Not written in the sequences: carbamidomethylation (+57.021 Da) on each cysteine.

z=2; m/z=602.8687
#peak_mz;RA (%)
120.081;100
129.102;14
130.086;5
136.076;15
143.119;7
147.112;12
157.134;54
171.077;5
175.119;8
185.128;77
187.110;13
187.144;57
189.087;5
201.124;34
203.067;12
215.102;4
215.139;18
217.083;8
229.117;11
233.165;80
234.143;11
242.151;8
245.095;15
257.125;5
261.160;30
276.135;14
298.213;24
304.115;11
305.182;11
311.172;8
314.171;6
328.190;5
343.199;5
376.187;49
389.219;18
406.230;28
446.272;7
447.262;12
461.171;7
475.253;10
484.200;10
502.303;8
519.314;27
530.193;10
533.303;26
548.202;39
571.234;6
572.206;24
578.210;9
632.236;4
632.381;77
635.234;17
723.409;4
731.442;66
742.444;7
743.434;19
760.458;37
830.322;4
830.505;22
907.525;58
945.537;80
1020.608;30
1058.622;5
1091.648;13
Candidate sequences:
  LALFQILTASK (99%)
PTMs: none
Formula: C57H97N13O15
Precursor error: +0.1 ppm
Explained intensity: 39%
Bond coverage: 9 of 10
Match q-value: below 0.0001
Protein match: Cystatin kininogen-type domain-containing protein (kng1, A0A8P4KQN8)
Protein's organism: Dicentrarchus labrax
Residues whose order the peaks leave open: Q5-I6
Marked peaks: y1 (147.112); y2 (234.143); y3 (305.182); y4 (406.230); y5 (519.314); y7 (760.458); y8 (907.525); y9 (1020.608); y10 (1091.648); b2 (185.128); b3 (298.213); b10 (1058.622); y1-H2O (129.102); y1-NH3 (130.086); y7-H2O (742.444); y7-NH3 (743.434); a2 (157.134); int LFQ (389.219); int LFQI (502.303); imm F (120.081)
Probably mixed in: FLDVVVSALSR/2 at m/z 603.35, with y1 (175.119); b2 (261.160); b3 (376.187); y4 (446.272); b4 (475.253); y5 (533.303); y7 (731.442); y8 (830.505); y9 (945.537)

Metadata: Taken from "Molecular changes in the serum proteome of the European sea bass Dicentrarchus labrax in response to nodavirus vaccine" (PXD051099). The material is from Dicentrarchus labrax. Sample details: material: blood serum. The enzyme used for digestion was trypsin. Instrument for these spectra: Orbitrap Exploris 480.